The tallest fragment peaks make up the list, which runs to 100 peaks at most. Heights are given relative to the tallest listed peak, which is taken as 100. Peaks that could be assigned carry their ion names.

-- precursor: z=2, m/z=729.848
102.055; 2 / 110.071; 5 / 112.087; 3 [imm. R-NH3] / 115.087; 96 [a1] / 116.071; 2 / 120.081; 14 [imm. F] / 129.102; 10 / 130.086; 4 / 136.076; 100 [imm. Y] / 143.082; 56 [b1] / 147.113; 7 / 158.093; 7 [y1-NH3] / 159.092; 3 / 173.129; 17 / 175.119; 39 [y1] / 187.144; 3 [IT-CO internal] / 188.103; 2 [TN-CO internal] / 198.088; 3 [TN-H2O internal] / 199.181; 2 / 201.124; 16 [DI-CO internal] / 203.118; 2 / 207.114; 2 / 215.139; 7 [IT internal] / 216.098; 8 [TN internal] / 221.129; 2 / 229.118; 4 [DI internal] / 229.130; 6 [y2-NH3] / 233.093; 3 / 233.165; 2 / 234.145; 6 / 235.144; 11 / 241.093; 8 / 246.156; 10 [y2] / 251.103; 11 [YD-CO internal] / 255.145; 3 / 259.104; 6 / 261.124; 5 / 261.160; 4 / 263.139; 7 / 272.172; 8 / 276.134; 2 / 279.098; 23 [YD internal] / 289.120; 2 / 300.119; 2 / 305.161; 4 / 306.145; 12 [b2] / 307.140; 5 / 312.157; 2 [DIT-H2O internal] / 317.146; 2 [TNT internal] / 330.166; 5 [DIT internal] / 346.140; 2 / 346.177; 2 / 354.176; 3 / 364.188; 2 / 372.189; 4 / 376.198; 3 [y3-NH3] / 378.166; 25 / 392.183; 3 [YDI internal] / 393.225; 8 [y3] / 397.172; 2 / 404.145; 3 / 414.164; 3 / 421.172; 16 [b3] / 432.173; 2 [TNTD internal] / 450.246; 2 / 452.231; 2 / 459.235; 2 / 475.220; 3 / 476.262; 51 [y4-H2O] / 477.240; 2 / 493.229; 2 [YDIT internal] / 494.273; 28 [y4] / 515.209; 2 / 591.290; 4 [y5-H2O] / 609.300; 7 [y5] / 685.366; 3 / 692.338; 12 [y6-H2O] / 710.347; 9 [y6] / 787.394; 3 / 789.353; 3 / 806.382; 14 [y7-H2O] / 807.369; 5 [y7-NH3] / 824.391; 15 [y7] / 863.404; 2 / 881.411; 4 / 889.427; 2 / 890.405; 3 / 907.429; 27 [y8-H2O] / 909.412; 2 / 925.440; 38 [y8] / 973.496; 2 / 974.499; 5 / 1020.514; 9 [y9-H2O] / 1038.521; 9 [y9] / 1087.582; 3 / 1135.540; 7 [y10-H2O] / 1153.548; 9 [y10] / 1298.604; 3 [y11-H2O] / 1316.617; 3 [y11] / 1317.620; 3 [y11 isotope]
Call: [+43.0058]-VYDITNTDTFAR (very strong)
Backbone bonds with an ion: 11 of 11
Taxon: Homo sapiens
Precursor neutral mass: 1457.681 Da
Order not fixed by the main ion series: none

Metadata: Derived from Homo sapiens. Recorded for this sample: clinical group: histologically normal; time: adult; material: monocytes; extract: basic reversed-phase peptide fractionation; method: basic reversed-phase fractionation, LTQ Orbitrap Velos; fraction: 05. Dissociation method: HCD.